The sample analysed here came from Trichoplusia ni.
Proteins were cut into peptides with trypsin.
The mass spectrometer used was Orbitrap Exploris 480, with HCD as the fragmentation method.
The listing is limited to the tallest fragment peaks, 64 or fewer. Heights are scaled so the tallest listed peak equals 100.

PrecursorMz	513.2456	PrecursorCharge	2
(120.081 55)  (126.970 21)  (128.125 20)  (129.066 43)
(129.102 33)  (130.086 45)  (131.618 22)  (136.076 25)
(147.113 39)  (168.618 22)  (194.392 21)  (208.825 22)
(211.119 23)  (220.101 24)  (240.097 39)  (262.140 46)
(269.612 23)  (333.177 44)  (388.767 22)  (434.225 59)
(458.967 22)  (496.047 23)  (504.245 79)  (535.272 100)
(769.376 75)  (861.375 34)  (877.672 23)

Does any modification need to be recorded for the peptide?
Negative.

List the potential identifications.
QQSFTTADK
Probability: 0.90
Other contenders: none

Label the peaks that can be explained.
F immonium = 120.081 | y1-H2O = 129.102 | y1-NH3 = 130.086 | y1 = 147.113 | b2-NH3 = 240.097 | y2 = 262.140 | y3 = 333.177 | y4 = 434.225 | parent-H2O^2 = 504.245 | y5 = 535.272 | y7 = 769.376 | b8-H2O = 861.375

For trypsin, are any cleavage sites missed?
No site was missed.

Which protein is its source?
Constitutive coactivator of PPAR-gamma-like protein 1 isoform X1 (LOC113502610, A0A7E5WH63), residues 399 to 407.

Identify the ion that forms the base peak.
m/z 535.272, ion y5, the last 5 residues (TTADK), charge 1+.

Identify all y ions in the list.
y1, y2, y3, y4, y5 and y7.